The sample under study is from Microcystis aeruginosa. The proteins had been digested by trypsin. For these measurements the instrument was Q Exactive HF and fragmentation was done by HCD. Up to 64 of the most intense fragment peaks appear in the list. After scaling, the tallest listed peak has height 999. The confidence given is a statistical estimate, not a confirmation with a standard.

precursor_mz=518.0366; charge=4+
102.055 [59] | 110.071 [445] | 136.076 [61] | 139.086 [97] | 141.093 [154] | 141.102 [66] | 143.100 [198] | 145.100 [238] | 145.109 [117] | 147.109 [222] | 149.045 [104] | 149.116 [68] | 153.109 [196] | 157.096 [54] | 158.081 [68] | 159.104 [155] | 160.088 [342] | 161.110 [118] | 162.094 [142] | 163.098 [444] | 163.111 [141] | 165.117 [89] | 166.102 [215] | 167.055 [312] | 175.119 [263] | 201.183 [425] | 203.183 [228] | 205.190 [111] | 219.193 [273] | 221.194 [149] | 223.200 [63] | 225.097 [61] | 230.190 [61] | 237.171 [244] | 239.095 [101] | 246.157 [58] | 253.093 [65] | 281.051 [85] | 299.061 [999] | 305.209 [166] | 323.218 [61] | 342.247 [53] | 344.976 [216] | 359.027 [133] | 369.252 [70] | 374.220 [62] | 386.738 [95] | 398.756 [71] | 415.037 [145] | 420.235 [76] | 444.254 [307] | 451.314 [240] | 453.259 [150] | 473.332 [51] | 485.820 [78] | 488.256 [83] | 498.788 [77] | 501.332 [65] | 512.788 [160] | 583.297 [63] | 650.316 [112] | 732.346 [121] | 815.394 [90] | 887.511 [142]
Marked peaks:
102.055 E immonium
110.071 H immonium
175.119 y1
246.157 y2
374.220 y3
488.256 y4
501.332 b2-H2O
512.788 b7-H2O++
815.394 y7
887.511 b6-H2O
Peptide matches:
1) [+304.2054]-TIATVDHIVPTENQAR [uncertain, 50%]
2) something else [uncertain, 50%]